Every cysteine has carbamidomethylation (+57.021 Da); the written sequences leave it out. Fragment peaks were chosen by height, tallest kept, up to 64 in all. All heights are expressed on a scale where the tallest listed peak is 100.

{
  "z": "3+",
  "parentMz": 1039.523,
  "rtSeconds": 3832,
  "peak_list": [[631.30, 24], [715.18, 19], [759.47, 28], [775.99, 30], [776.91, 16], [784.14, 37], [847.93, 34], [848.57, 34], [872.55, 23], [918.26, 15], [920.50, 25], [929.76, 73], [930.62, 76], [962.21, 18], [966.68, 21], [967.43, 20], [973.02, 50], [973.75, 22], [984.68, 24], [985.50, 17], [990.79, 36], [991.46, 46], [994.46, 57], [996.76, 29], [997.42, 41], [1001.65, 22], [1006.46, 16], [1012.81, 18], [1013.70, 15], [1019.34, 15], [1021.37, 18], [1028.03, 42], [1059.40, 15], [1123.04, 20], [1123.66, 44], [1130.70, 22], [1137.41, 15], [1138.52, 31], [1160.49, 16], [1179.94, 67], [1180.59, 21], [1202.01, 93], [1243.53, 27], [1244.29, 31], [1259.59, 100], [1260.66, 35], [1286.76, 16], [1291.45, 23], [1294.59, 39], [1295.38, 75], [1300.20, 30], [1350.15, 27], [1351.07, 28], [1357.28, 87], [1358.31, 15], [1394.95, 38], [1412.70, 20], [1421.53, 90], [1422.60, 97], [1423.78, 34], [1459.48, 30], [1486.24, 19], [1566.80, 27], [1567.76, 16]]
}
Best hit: not identified
Neutral mass: 3115.547 Da

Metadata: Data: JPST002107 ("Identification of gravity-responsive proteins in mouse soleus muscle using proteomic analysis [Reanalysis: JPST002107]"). Material from Mus musculus was analysed. Conditions of this sample: strain: C57BL/6J; material: soleus muscle; treatment: hypergravity. The sample was digested using trypsin. The experiment used LTQ Orbitrap Elite as its mass spectrometer. Fragment masses are of low resolution, good to about 0.5 m/z.